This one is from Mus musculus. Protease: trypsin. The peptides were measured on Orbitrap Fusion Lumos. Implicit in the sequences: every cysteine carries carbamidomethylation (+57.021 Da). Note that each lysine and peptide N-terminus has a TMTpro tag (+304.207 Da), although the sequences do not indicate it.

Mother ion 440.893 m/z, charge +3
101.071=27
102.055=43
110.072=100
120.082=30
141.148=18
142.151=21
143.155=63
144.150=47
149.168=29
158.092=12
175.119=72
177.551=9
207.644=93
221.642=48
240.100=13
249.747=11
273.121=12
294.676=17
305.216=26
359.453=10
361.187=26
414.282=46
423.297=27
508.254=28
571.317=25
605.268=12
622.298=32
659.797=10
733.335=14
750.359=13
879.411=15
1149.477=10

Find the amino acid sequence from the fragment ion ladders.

Precursor m/z 440.893 at 3+ works out to 1319.657 Da neutral mass.

y series, C-terminal residue first, counted from water plus a proton (19.018):
y1 175.119: +156.101 = R
y 361.187: +186.068 = a gap, perhaps W, or A + D, or E + G
y 508.254: +147.067 = F
y 622.298: +114.044 = N
y 750.359: +128.061 = Q
y 879.411: +129.052 = E
Remainder from the last y ion to MH+: 441.25 = H with the terminal +304.21

The steps fix HEQNF[186.068]R, where a mass stands for residues that they leave open.

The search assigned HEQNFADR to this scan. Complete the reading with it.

AD accounts for the 186.068 gap (calc. 186.064).
Calculated mass 1319.654 Da; observed 1319.657 Da.

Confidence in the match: confident
Ion assignments: immonium Q = 101.071; immonium E = 102.055; immonium H = 110.072; immonium F = 120.082; y1-NH3 = 158.092; y1 = 175.119; b1(2+) = 221.642; y2-NH3 = 273.121; intact tag = 305.216; y3 = 361.187; a1 = 414.282; y4 = 508.254; b2 = 571.317; y5-NH3 = 605.268; y5 = 622.298; y6-NH3 = 733.335; y6 = 750.359; y7 = 879.411